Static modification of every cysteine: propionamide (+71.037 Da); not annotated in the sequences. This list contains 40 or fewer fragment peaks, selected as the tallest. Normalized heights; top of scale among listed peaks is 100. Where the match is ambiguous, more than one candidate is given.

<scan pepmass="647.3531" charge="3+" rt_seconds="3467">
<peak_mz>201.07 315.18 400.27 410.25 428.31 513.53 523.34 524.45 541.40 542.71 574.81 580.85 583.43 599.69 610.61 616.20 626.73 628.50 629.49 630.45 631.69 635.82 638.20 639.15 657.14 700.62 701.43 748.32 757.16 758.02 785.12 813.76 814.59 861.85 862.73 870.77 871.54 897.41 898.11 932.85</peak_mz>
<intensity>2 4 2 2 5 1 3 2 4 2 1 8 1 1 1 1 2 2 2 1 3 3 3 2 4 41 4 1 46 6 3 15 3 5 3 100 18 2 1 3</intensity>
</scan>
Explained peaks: 201.07 = b(2) | 315.18 = b(3) | 428.31 = b(4) | 523.34 = b(5)-H2O | 541.40 = b(5) | 628.50 = b(6) | 657.14 = y(11)²⁺ | 700.62 = y(12)²⁺ | 757.16 = y(13)²⁺ | 813.76 = y(14)²⁺ | 870.77 = y(15)²⁺
Proposed sequence: SINLLSNNPDKINQLEK
Assignment confidence: confident
Competing matches: nothing close
Modified residues: none
Elemental formula: C83H142N24O29
Calculated mass: 1939.0375 Da
Error: +0.0 ppm
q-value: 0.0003
Protein: Riboflavin biosynthesis protein RibBA (ribBA, Q186Q4)
Protein's organism: Clostridioides difficile
Neutral mass: 1939.037 Da
Residues whose order the peaks leave open: S1-I2, N7-K17

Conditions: Derived from Clostridioides difficile 630. Conditions of this sample: strain: 630Δerm; material: cells; extract: cytosolic protein fraction; medium: brain heart infusion (BHI) complex medium; time: late exponential phase; internal standard: 15N-labelled cells grown on 15N-CDCM. The protein sample was treated with trypsin for digestion. Spectra were recorded on LTQ Orbitrap Velos using CID fragmentation. Fragment m/z values are accurate only to about 0.5.